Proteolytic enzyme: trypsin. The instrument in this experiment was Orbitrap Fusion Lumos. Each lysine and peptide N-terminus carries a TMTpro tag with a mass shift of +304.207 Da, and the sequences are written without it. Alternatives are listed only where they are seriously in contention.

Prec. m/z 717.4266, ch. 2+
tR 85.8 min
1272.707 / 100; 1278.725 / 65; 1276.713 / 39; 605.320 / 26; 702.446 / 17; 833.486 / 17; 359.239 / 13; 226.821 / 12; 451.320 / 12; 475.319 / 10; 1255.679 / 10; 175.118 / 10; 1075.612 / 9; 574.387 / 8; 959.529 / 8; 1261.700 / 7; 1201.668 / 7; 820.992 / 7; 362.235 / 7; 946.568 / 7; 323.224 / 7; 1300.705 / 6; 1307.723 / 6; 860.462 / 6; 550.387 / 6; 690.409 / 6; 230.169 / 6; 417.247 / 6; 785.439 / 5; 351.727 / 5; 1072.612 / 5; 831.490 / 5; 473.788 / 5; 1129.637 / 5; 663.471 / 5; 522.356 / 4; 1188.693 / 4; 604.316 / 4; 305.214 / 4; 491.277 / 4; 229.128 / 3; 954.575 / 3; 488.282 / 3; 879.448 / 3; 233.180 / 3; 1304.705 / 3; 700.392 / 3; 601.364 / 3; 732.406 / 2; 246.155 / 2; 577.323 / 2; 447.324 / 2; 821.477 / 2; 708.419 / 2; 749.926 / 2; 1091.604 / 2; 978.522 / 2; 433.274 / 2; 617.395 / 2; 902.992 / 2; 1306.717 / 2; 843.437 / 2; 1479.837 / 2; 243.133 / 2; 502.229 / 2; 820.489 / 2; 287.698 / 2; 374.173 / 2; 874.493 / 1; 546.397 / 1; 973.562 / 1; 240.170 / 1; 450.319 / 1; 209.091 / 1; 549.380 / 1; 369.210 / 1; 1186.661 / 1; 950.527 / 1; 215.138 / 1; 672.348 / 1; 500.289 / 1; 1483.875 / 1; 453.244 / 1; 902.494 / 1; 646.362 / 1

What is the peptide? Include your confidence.
1. GLVQMIELAR (very high, 99%)

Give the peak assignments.
175.118: y1; 246.155: y2; 359.239: y3; 488.282: y4; 601.364: y5; 732.406: y6; 860.462: y7; 959.529: y8; 1072.612: y9; 362.235: b1; 475.319: b2; 574.387: b3; 702.446: b4; 833.486: b5; 946.568: b6; 1075.612: b7; 1188.693: b8; 229.128: y2-NH3; 843.437: y7-NH3; 447.324: a2; 546.397: a3; 708.419: p-H2O++; 374.173: int(MIE); 502.229: int(QMIE); 305.214: cleaved tag

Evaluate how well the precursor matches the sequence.
m/z (calc) = 717.4271; error = -0.7 ppm.